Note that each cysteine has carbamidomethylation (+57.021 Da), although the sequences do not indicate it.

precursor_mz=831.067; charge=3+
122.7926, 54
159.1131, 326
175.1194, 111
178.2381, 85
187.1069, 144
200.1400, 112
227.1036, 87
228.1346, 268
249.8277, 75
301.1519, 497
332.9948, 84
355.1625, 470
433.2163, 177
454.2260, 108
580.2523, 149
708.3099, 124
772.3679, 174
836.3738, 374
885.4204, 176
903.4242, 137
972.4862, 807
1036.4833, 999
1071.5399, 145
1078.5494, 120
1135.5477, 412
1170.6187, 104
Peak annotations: 159.11 [a2] | 175.12 [y1] | 187.11 [b2] | 200.14 [internal-NL-28] | 227.10 [internal-PE] | 228.13 [internal-NL] | 301.15 [b3] | 355.16 [internal-PEQ] | 433.22 [y4] | 580.25 [y5] | 708.31 [y6] | 772.37 [y7-64] | 836.37 [y7] | 885.42 [b8-18] | 903.42 [b8] | 972.49 [y9-64] | 1036.48 [y9] | 1135.55 [y10] | 1170.62 [y11-64]
ID: SVNLDSWTPEQVVSLQQM[Oxidation]GNSR, 90%
Mods: oxidation on M18 | Calculated mass: 2490.1809 Da | Share of listed intensity explained: 89% | Backbone bonds with an ion: 10 of 21 | Observed mass: 2490.179 Da

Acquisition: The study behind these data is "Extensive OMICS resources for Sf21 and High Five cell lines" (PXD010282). Organisms in this study: Spodoptera frugiperda and Trichoplusia ni. Conditions of this sample: strain: High Five; material: cells; extract: tryptic peptides, high pH reversed-phase prefractionated; method: MaxQuant Andromeda peak list, HCD FTMS. Proteolysis: trypsin. Multiply charged fragments may be listed at their singly charged m/z, since the data were charge-deconvoluted.